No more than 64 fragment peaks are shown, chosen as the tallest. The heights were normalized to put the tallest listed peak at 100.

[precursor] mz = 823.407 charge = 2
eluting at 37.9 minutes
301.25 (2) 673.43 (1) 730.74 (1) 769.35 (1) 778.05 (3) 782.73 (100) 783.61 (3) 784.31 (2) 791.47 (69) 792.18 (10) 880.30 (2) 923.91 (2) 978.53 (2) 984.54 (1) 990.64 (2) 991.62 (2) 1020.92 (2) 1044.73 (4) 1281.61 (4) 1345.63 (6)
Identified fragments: 301.25 b_1 | 1345.63 y_13
Match: (+229.16)-APSTYGGM(+15.99)SVTSSR (about even, 60%)

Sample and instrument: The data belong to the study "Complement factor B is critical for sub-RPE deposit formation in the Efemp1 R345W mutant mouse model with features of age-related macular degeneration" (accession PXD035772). This one is from Mus musculus. Proteins were subjected to digestion with trypsin. Instrument: Orbitrap Fusion Lumos, CID. The fragment scans are low resolution (about ±0.5 m/z).